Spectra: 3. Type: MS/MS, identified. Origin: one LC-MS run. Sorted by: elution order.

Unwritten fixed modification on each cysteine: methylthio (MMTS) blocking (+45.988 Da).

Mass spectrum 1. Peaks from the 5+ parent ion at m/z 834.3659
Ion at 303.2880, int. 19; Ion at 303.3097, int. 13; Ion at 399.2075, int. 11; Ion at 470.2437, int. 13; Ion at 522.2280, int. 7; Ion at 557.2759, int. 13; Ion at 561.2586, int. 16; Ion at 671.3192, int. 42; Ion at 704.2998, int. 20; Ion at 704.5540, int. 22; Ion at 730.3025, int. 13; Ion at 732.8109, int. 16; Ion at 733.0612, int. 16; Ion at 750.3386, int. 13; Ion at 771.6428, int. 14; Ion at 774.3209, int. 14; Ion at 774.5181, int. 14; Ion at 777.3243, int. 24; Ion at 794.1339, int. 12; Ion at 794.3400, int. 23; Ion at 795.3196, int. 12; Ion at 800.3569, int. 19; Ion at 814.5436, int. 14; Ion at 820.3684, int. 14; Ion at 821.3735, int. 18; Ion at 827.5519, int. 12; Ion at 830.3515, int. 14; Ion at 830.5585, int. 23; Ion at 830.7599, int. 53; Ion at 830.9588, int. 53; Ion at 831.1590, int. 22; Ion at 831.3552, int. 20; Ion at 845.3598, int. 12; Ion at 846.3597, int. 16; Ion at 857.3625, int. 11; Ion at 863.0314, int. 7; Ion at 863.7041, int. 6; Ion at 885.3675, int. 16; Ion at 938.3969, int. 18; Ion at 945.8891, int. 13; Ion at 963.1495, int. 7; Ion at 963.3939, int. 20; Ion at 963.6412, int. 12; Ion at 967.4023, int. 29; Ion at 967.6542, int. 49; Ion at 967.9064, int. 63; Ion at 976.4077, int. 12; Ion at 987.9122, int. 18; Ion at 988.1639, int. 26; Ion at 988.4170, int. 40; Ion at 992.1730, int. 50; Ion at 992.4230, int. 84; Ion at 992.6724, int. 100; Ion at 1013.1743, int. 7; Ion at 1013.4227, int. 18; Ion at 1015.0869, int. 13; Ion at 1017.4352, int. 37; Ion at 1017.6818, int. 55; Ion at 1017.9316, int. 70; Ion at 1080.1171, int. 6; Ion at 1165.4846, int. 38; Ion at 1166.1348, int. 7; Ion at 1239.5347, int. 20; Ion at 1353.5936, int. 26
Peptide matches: {"VTVSNEHEEVDNPEEKPEEEEKEEATDDQENSAHSR as its M+2 isotope": "90%"}
Monoisotopic mass: 4164.7752 Da
Observed mass: 4166.793 Da (M+2 peak)
Peak assignments:
Ion at 303.2880, int. 19 (unassigned); Ion at 303.3097, int. 13 (unassigned); Ion at 399.2075, int. 11 (y3); Ion at 470.2437, int. 13 (y4); Ion at 522.2280, int. 7 (y9++); Ion at 557.2759, int. 13 (y5); Ion at 561.2586, int. 16 (unassigned); Ion at 671.3192, int. 42 (y6); Ion at 704.2998, int. 20 (unassigned); Ion at 704.5540, int. 22 (unassigned); Ion at 730.3025, int. 13 (y13++); Ion at 732.8109, int. 16 (unassigned); Ion at 733.0612, int. 16 (unassigned); Ion at 750.3386, int. 13 (b7-NH3); Ion at 771.6428, int. 14 (unassigned); Ion at 774.3209, int. 14 (b20+++); Ion at 774.5181, int. 14 (unassigned); Ion at 777.3243, int. 24 (y20+++); Ion at 794.1339, int. 12 (unassigned); Ion at 794.3400, int. 23 (unassigned); Ion at 795.3196, int. 12 (unassigned); Ion at 800.3569, int. 19 (y7); Ion at 814.5436, int. 14 (unassigned); Ion at 820.3684, int. 14 (unassigned); Ion at 821.3735, int. 18 (unassigned); Ion at 827.5519, int. 12 (unassigned); Ion at 830.3515, int. 14 (precursor-H2O^5); Ion at 830.5585, int. 23 (precursor-NH3^5); Ion at 830.7599, int. 53 (precursor-NH3^5 isotope); Ion at 830.9588, int. 53 (precursor-NH3^5 2nd isotope); Ion at 831.1590, int. 22 (precursor-NH3^5 3rd isotope); Ion at 831.3552, int. 20 (unassigned); Ion at 845.3598, int. 12 (unassigned); Ion at 846.3597, int. 16 (b15-NH3++); Ion at 857.3625, int. 11 (unassigned); Ion at 863.0314, int. 7 (y22+++); Ion at 863.7041, int. 6 (unassigned); Ion at 885.3675, int. 16 (unassigned); Ion at 938.3969, int. 18 (y24+++); Ion at 945.8891, int. 13 (unassigned); Ion at 963.1495, int. 7 (unassigned); Ion at 963.3939, int. 20 (unassigned); Ion at 963.6412, int. 12 (unassigned); Ion at 967.4023, int. 29 (unassigned); Ion at 967.6542, int. 49 (unassigned); Ion at 967.9064, int. 63 (unassigned); Ion at 976.4077, int. 12 (y25+++); Ion at 987.9122, int. 18 (y17++); Ion at 988.1639, int. 26 (unassigned); Ion at 988.4170, int. 40 (y17++ isotope); Ion at 992.1730, int. 50 (unassigned); Ion at 992.4230, int. 84 (unassigned); Ion at 992.6724, int. 100 (unassigned); Ion at 1013.1743, int. 7 (unassigned); Ion at 1013.4227, int. 18 (unassigned); Ion at 1015.0869, int. 13 (unassigned); Ion at 1017.4352, int. 37 (unassigned); Ion at 1017.6818, int. 55 (unassigned); Ion at 1017.9316, int. 70 (unassigned); Ion at 1080.1171, int. 6 (b28+++); Ion at 1165.4846, int. 38 (y20++); Ion at 1166.1348, int. 7 (unassigned); Ion at 1239.5347, int. 20 (b11); Ion at 1353.5936, int. 26 (b12)

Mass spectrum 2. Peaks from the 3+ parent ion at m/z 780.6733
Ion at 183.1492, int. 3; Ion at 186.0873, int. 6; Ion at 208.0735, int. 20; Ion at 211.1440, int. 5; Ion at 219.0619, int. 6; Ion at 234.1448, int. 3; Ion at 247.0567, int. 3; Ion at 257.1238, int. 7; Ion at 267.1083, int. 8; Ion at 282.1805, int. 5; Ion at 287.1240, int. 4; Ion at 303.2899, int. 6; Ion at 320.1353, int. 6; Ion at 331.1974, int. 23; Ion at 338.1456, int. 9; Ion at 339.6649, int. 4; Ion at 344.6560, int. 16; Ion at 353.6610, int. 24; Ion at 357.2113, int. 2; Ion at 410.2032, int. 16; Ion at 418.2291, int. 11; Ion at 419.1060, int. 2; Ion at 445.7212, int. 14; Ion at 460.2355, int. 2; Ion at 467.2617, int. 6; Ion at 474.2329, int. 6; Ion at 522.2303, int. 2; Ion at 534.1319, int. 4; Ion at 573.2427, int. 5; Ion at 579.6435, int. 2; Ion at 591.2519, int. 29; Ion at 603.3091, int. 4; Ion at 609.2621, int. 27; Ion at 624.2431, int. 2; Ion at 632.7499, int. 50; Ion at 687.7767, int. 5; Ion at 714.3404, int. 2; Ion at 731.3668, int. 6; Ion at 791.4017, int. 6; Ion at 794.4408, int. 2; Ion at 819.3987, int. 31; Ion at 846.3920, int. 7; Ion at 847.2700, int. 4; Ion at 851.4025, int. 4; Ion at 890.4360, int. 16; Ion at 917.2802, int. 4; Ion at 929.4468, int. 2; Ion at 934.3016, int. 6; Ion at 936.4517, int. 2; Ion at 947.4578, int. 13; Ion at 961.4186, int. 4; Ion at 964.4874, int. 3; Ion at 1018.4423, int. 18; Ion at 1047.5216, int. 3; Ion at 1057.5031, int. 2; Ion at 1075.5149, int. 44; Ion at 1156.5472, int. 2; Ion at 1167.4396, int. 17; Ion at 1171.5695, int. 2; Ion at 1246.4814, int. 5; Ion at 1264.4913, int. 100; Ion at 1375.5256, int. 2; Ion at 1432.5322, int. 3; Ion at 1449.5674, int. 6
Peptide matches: {"HEAPSSPLAGQPCGDDQNASPSK as its M+1 isotope": "99%"}
Monoisotopic mass: 2337.9954 Da
Observed mass: 2338.998 Da (M+1 peak)
Peak assignments:
Ion at 183.1492, int. 3 (internal PL-CO); Ion at 186.0873, int. 6 (internal GQ); Ion at 208.0735, int. 20 (unassigned); Ion at 211.1440, int. 5 (internal PL); Ion at 219.0619, int. 6 (internal PC-CO); Ion at 234.1448, int. 3 (y2); Ion at 247.0567, int. 3 (internal PC); Ion at 257.1238, int. 7 (internal AGQ); Ion at 267.1083, int. 8 (b2); Ion at 282.1805, int. 5 (internal PLA); Ion at 287.1240, int. 4 (unassigned); Ion at 303.2899, int. 6 (unassigned); Ion at 320.1353, int. 6 (b3-H2O); Ion at 331.1974, int. 23 (y3); Ion at 338.1456, int. 9 (b3); Ion at 339.6649, int. 4 (unassigned); Ion at 344.6560, int. 16 (b7-H2O++); Ion at 353.6610, int. 24 (b7++); Ion at 357.2113, int. 2 (unassigned); Ion at 410.2032, int. 16 (b8++); Ion at 418.2291, int. 11 (y4); Ion at 419.1060, int. 2 (internal PCGD); Ion at 445.7212, int. 14 (b9++); Ion at 460.2355, int. 2 (unassigned); Ion at 467.2617, int. 6 (internal PLAGQ); Ion at 474.2329, int. 6 (b10++); Ion at 522.2303, int. 2 (b5); Ion at 534.1319, int. 4 (internal PCGDD); Ion at 573.2427, int. 5 (unassigned); Ion at 579.6435, int. 2 (unassigned); Ion at 591.2519, int. 29 (b6-H2O); Ion at 603.3091, int. 4 (y6); Ion at 609.2621, int. 27 (b6); Ion at 624.2431, int. 2 (unassigned); Ion at 632.7499, int. 50 (y12++); Ion at 687.7767, int. 5 (y13-H2O++); Ion at 714.3404, int. 2 (y7-NH3); Ion at 731.3668, int. 6 (y7); Ion at 791.4017, int. 6 (a8); Ion at 794.4408, int. 2 (unassigned); Ion at 819.3987, int. 31 (b8); Ion at 846.3920, int. 7 (y8); Ion at 847.2700, int. 4 (unassigned); Ion at 851.4025, int. 4 (unassigned); Ion at 890.4360, int. 16 (b9); Ion at 917.2802, int. 4 (unassigned); Ion at 929.4468, int. 2 (b10-H2O); Ion at 934.3016, int. 6 (unassigned); Ion at 936.4517, int. 2 (unassigned); Ion at 947.4578, int. 13 (b10); Ion at 961.4186, int. 4 (y9); Ion at 964.4874, int. 3 (unassigned); Ion at 1018.4423, int. 18 (y10); Ion at 1047.5216, int. 3 (a11); Ion at 1057.5031, int. 2 (b11-H2O); Ion at 1075.5149, int. 44 (b11); Ion at 1156.5472, int. 2 (unassigned); Ion at 1167.4396, int. 17 (y11); Ion at 1171.5695, int. 2 (unassigned); Ion at 1246.4814, int. 5 (y12-H2O); Ion at 1264.4913, int. 100 (y12); Ion at 1375.5256, int. 2 (y13-NH3); Ion at 1432.5322, int. 3 (unassigned); Ion at 1449.5674, int. 6 (y14)

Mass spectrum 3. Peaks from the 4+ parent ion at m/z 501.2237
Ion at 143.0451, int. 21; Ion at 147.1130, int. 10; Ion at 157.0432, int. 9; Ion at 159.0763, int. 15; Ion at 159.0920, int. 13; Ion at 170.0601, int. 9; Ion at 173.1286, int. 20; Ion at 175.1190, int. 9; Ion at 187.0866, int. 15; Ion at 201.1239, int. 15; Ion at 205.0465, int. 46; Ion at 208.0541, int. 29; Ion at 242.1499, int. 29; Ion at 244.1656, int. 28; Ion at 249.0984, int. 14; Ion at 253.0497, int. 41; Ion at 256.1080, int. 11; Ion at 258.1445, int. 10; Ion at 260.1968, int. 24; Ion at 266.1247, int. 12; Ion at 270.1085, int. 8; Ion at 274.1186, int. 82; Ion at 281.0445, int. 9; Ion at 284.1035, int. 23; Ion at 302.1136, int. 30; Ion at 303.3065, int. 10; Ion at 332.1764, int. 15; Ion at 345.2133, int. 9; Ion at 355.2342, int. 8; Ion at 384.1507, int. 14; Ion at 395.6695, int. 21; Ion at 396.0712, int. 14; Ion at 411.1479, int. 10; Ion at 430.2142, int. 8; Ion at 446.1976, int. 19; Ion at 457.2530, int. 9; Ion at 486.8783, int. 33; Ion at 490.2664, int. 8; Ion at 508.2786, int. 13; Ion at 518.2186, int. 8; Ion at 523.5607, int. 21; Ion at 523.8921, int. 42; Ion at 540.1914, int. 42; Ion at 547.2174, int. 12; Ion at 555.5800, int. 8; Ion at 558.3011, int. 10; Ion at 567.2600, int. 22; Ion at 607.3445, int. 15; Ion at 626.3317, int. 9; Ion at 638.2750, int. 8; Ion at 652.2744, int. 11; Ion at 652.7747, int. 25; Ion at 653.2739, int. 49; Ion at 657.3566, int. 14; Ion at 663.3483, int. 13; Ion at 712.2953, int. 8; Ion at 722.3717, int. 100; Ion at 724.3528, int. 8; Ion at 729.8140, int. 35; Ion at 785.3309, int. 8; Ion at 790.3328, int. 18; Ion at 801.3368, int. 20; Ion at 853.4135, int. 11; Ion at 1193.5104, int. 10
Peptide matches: {"DWIQHQNTSTHIESCR as its M+1 isotope": "99%"}
Monoisotopic mass: 1999.8629 Da
Observed mass: 2000.866 Da (M+1 peak)
Peak assignments:
Ion at 143.0451, int. 21 (unassigned); Ion at 147.1130, int. 10 (unassigned); Ion at 157.0432, int. 9 (unassigned); Ion at 159.0763, int. 15 (unassigned); Ion at 159.0920, int. 13 (imm. W); Ion at 170.0601, int. 9 (unassigned); Ion at 173.1286, int. 20 (unassigned); Ion at 175.1190, int. 9 (y1); Ion at 187.0866, int. 15 (unassigned); Ion at 201.1239, int. 15 (unassigned); Ion at 205.0465, int. 46 (unassigned); Ion at 208.0541, int. 29 (unassigned); Ion at 242.1499, int. 29 (unassigned); Ion at 244.1656, int. 28 (unassigned); Ion at 249.0984, int. 14 (unassigned); Ion at 253.0497, int. 41 (unassigned); Ion at 256.1080, int. 11 (unassigned); Ion at 258.1445, int. 10 (unassigned); Ion at 260.1968, int. 24 (unassigned); Ion at 266.1247, int. 12 (unassigned); Ion at 270.1085, int. 8 (unassigned); Ion at 274.1186, int. 82 (a2); Ion at 281.0445, int. 9 (unassigned); Ion at 284.1035, int. 23 (b2-H2O); Ion at 302.1136, int. 30 (b2); Ion at 303.3065, int. 10 (unassigned); Ion at 332.1764, int. 15 (unassigned); Ion at 345.2133, int. 9 (unassigned); Ion at 355.2342, int. 8 (unassigned); Ion at 384.1507, int. 14 (unassigned); Ion at 395.6695, int. 21 (y6++); Ion at 396.0712, int. 14 (unassigned); Ion at 411.1479, int. 10 (y3); Ion at 430.2142, int. 8 (unassigned); Ion at 446.1976, int. 19 (y7++); Ion at 457.2530, int. 9 (unassigned); Ion at 486.8783, int. 33 (y12+++); Ion at 490.2664, int. 8 (unassigned); Ion at 508.2786, int. 13 (unassigned); Ion at 518.2186, int. 8 (unassigned); Ion at 523.5607, int. 21 (unassigned); Ion at 523.8921, int. 42 (unassigned); Ion at 540.1914, int. 42 (y4); Ion at 547.2174, int. 12 (unassigned); Ion at 555.5800, int. 8 (unassigned); Ion at 558.3011, int. 10 (unassigned); Ion at 567.2600, int. 22 (y14+++); Ion at 607.3445, int. 15 (unassigned); Ion at 626.3317, int. 9 (unassigned); Ion at 638.2750, int. 8 (unassigned); Ion at 652.2744, int. 11 (y11-H2O++); Ion at 652.7747, int. 25 (y11-NH3++); Ion at 653.2739, int. 49 (y5); Ion at 657.3566, int. 14 (unassigned); Ion at 663.3483, int. 13 (unassigned); Ion at 712.2953, int. 8 (unassigned); Ion at 722.3717, int. 100 (unassigned); Ion at 724.3528, int. 8 (unassigned); Ion at 729.8140, int. 35 (y12++); Ion at 785.3309, int. 8 (y13-NH3++); Ion at 790.3328, int. 18 (y6); Ion at 801.3368, int. 20 (unassigned); Ion at 853.4135, int. 11 (unassigned); Ion at 1193.5104, int. 10 (y10)

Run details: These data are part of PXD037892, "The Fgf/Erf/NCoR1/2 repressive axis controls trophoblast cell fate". Sample organism: Mus musculus. Experimental condition: strain: TSGFP trophoblast stem cell line; material: trophoblast stem cells; genotype: Tbl1x-3xFlag overexpression; treatment: PD0325901; dose: 3 µM; extract: anti-FLAG co-immunoprecipitation of nuclear extract, on-bead digest; method: Q Exactive HF. The digesting enzyme was trypsin. Tandem mass spectra were obtained by HCD.